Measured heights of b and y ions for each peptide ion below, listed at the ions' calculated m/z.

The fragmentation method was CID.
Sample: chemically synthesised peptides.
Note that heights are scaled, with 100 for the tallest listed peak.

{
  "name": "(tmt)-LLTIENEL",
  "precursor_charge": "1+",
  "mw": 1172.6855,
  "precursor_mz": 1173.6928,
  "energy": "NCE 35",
  "peak_mz": [343.254, 456.338, 557.386, 670.470, 799.513, 831.446, 913.556, 1042.598],
  "intensity": [7, 20, 34, 31, 62, 1, 39, 100],
  "annotation": ["b1", "b2", "b3", "b4", "b5", "y7", "b6", "b7"]
}

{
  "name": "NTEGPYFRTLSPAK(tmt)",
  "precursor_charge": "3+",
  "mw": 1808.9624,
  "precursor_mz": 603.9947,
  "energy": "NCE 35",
  "peak_mz": [216.098, 272.686, 316.202, 345.140, 372.744, 376.276, 402.162, 423.268, 447.313, 483.227, 499.215, 501.319, 533.751, 544.366, 574.853, 590.293, 631.398, 633.809, 656.385, 662.278, 682.336, 704.911, 717.854, 733.422, 744.482, 797.943, 809.346, 848.467, 965.448, 1179.579, 1266.611],
  "intensity": [12, 23, 19, 6, 3, 46, 10, 3, 17, 6, 4, 12, 13, 58, 22, 51, 33, 16, 6, 6, 4, 45, 20, 100, 12, 65, 4, 4, 3, 4, 6],
  "annotation": ["b2", "y3++", "y4++", "b3", "y5++", "y1", "b4", "y6++", "y2", "b8++", "b5", "y7++", "b9++", "y3", "y8++", "b10++", "y4", "b11++", "y9++", "b6", "b12++", "y10++", "b13++", "y11++", "y5", "y12++", "b7", "y13++", "b8", "b10", "b11"]
}

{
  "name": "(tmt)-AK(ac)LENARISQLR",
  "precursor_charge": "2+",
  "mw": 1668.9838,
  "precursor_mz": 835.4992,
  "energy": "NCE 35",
  "peak_mz": [288.203, 301.207, 416.262, 449.763, 471.313, 479.283, 503.294, 527.814, 543.804, 584.397, 600.346, 616.378, 627.872, 685.399, 691.901, 713.440, 748.443, 772.479, 827.482, 843.516, 898.520, 957.559, 1054.621, 1086.601, 1167.705, 1199.686, 1254.737, 1369.791, 1382.795, 1495.879],
  "intensity": [1, 4, 2, 3, 8, 2, 3, 4, 1, 9, 1, 8, 1, 7, 8, 18, 14, 5, 100, 2, 5, 9, 6, 2, 2, 2, 2, 1, 2, 15],
  "annotation": ["y2", "b1", "y3", "b6++", "b2", "y8++", "y4", "b7++", "y9++", "b3", "y10++", "y5", "b9++", "y11++", "b10++", "b4", "b11++", "y6", "b5", "y7", "b6", "y8", "b7", "y9", "b8", "y10", "b9", "y11", "b10", "b11"]
}

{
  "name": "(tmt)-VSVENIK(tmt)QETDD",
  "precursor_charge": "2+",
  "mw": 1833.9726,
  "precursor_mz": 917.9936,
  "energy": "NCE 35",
  "peak_mz": [329.239, 416.271, 515.339, 596.306, 607.221, 614.887, 644.382, 660.828, 678.916, 710.362, 743.438, 753.878, 758.425, 793.961, 851.475, 871.509, 964.478, 1077.562, 1191.605, 1228.767, 1320.648, 1419.716, 1506.749],
  "intensity": [7, 6, 6, 1, 1, 18, 11, 2, 15, 3, 32, 5, 20, 13, 100, 20, 11, 6, 9, 3, 5, 2, 13],
  "annotation": ["b1", "b2", "b3", "y8++", "y5", "b7++", "b4", "y9++", "b8++", "y10++", "b9++", "y11++", "b5", "b10++", "b11++", "b6", "y6", "y7", "y8", "b7", "y9", "y10", "y11"]
}

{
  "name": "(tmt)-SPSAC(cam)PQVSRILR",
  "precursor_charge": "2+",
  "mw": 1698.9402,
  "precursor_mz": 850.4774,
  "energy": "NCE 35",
  "peak_mz": [317.202, 401.287, 501.287, 572.324, 600.338, 644.420, 650.337, 692.380, 706.880, 732.355, 763.422, 829.408, 957.466, 968.600, 1056.535, 1128.631, 1143.567, 1299.668, 1383.753, 1525.836],
  "intensity": [35, 10, 5, 15, 10, 10, 25, 70, 20, 50, 60, 100, 20, 30, 20, 10, 10, 10, 25, 45],
  "annotation": ["b1", "y3", "b3", "b4", "y10++", "y5", "b10++", "y12++", "b11++", "b5", "b12++", "b6", "b7", "y8", "b8", "y9", "b9", "b10", "y12", "b12"]
}

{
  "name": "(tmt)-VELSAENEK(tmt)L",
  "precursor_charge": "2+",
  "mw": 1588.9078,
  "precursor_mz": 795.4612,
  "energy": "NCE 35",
  "peak_mz": [329.239, 431.248, 458.281, 489.360, 571.365, 618.402, 631.346, 658.397, 729.434, 732.445, 858.477, 861.488, 932.525, 972.520, 1019.557, 1101.562, 1132.641, 1261.684],
  "intensity": [27, 2, 72, 50, 39, 13, 1, 33, 100, 49, 39, 27, 39, 16, 72, 43, 55, 52],
  "annotation": ["b1", "y5++", "b2", "y2", "b3", "y3", "y9++", "b4", "b5", "y4", "b6", "y5", "y6", "b7", "y7", "b8", "y8", "y9"]
}

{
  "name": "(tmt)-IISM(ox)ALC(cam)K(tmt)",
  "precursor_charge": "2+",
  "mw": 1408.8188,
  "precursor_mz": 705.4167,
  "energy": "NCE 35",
  "peak_mz": [343.254, 376.276, 456.338, 534.293, 536.306, 543.370, 649.390, 690.406, 720.428, 761.443, 867.463, 874.527, 954.495, 1034.558, 1067.579],
  "intensity": [100, 33, 85, 2, 67, 43, 42, 21, 53, 23, 15, 33, 67, 18, 78],
  "annotation": ["b1", "y1", "b2", "y7++", "y2", "b3", "y3", "b4", "y4", "b5", "y5", "b6", "y6", "b7", "y7"]
}

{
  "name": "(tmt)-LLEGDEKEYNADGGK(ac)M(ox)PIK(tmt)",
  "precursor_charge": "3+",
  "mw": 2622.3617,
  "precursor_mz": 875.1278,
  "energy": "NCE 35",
  "peak_mz": [293.710, 367.228, 376.276, 452.280, 456.338, 480.791, 489.360, 509.302, 566.815, 572.308, 585.381, 586.413, 602.334, 642.402, 653.840, 659.355, 710.862, 733.448, 740.887, 746.380, 757.429, 803.894, 805.408, 832.404, 860.915, 886.472, 903.553, 933.977, 945.968, 960.575, 991.491, 1014.567, 1017.596, 1020.001, 1068.012, 1084.523, 1124.554, 1132.623, 1141.065, 1143.609, 1203.661, 1306.673, 1317.703, 1420.716, 1491.753, 1606.780, 1609.809, 1720.823, 1737.904, 1890.928],
  "intensity": [1, 5, 32, 4, 2, 2, 6, 3, 4, 3, 5, 100, 7, 4, 3, 8, 7, 38, 5, 8, 5, 11, 7, 18, 12, 2, 6, 3, 23, 6, 2, 9, 14, 38, 4, 6, 11, 8, 2, 6, 9, 5, 4, 5, 4, 5, 1, 2, 1, 1],
  "annotation": ["y3++", "y4++", "y1", "y5++", "b2", "y6++", "y2", "y7++", "y8++", "b8++", "b3", "y3", "y9++", "b4", "b9++", "y10++", "b10++", "y4", "y11++", "b11++", "b5", "b12++", "y12++", "b13++", "b14++", "b6", "y5", "y14++", "b15++", "y6", "y15++", "b7", "y7", "y16++", "b17++", "y17++", "b18++", "y8", "y18++", "b8", "y9", "b9", "y10", "b10", "b11", "b12", "y12", "b14", "y13", "b15"]
}

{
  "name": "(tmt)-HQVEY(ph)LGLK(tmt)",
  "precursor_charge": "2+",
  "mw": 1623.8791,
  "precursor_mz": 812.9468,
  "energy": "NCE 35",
  "peak_mz": [362.203, 367.229, 376.276, 483.718, 489.360, 495.288, 540.260, 546.381, 568.771, 594.356, 629.836, 659.465, 723.399, 902.495, 966.428, 1031.538, 1079.512, 1130.606, 1136.534, 1249.618, 1258.665],
  "intensity": [2, 52, 99, 2, 32, 82, 3, 68, 3, 61, 4, 42, 58, 57, 32, 23, 45, 100, 44, 82, 2],
  "annotation": ["b4++", "b1", "y1", "b5++", "y2", "b2", "b6++", "y3", "b7++", "b3", "y8++", "y4", "b4", "y5", "b5", "y6", "b6", "y7", "b7", "b8", "y8"]
}